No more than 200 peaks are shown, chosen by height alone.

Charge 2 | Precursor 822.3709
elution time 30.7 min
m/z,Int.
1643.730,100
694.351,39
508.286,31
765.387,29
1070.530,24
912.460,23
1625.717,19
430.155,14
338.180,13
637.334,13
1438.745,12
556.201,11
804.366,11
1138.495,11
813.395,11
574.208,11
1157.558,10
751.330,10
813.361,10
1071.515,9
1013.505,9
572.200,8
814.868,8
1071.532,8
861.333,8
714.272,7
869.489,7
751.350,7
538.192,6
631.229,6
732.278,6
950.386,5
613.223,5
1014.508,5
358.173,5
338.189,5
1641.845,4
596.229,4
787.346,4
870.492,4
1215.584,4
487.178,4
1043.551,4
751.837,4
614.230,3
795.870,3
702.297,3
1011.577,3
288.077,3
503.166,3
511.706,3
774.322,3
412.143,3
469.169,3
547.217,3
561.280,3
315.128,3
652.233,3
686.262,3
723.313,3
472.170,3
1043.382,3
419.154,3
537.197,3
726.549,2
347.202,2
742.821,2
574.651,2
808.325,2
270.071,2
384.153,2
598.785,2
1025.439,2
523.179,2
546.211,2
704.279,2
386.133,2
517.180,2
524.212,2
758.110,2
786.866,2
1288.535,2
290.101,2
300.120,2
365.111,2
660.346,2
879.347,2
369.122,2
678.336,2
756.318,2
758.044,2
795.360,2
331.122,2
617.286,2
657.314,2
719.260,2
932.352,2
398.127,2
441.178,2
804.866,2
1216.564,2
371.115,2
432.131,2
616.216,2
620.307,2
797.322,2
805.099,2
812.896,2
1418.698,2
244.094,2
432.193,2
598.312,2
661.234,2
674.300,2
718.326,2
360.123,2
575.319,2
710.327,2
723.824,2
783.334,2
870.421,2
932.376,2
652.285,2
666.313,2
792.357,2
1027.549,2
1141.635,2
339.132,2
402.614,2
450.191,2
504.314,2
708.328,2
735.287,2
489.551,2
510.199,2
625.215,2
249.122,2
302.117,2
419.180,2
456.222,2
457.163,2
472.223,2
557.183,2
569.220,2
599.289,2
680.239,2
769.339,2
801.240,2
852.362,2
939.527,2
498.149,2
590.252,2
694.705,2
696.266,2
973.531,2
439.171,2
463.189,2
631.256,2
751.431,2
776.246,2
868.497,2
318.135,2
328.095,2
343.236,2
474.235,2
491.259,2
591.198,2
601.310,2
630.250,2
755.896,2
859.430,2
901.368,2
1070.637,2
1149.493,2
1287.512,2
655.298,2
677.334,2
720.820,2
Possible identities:
#1 AAGDDGSGTFAGEGLYR - secure
Modified residues: none
Chemical formula: C69H102N20O27
Theoretical neutral mass: 1642.7223 Da
Bond coverage: 12 of 16
Protein's organism: Caulobacter vibrioides
Measured neutral mass: 1642.727 Da
Stretches of unproven order: G3-D4, G14-L15, Y16-R17
Peak identities:
244.094  int(AGD)
249.122  int(TF)
315.128  b4
338.180  y2
412.143  b5-H2O
430.155  b5
469.169  b6-H2O
487.178  b6
491.259  y4-NH3
508.286  y4
546.211  a7
556.201  b7-H2O
574.208  b7
598.785  y12-H2O^2
599.289  y12-H2O^2 13C
613.223  b8-H2O
614.230  b8-H2O 13C
620.307  y5-NH3
631.229  b8
637.334  y5
694.351  y6
704.279  a9
714.272  b9-H2O
732.278  b9
742.821  y15-NH3^2
751.330  y15^2
751.837  y15^2 13C
765.387  y7
813.361  parent-H2O^2
861.333  b10-H2O
879.347  b10
912.460  y8
932.376  b11-H2O
950.386  b11
1013.505  y9
1014.508  y9 13C
1070.530  y10
1071.532  y10 13C
1157.558  y11
1288.535  b15-H2O
1643.730  parent

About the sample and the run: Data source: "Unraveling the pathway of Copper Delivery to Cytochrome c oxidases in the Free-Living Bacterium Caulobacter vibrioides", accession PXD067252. The sample was obtained from Caulobacter vibrioides NA1000. The sample: strain: NA1000; material: whole cells. Proteins were proteolysed with trypsin. For these measurements the instrument was timsTOF Pro.